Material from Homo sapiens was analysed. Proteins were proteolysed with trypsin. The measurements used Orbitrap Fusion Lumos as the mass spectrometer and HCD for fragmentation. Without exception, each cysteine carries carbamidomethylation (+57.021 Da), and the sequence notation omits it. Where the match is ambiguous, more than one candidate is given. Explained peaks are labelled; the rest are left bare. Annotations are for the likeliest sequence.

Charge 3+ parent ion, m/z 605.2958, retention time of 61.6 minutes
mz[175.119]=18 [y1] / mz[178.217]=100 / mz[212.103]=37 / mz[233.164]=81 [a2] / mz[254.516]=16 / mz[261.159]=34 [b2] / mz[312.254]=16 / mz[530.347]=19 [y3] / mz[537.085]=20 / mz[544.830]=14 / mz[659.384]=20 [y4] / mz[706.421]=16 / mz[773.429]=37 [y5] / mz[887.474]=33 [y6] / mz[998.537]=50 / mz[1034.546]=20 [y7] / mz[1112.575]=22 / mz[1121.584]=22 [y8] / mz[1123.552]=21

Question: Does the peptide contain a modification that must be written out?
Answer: The answer is yes: a diglycine remnant of ubiquitin on K13.

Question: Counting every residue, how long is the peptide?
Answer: The peptide has 14 residues.

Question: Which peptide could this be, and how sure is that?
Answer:
- FLESTDSFNNELK[GG]R [0.99]

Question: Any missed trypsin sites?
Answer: No missed cleavages.

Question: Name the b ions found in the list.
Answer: b2.

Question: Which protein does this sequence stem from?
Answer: SWI/SNF-related matrix-associated actin-dependent regulator of chromatin subfamily E member 1 (SMARCE1, Q969G3), residues 259 to 272.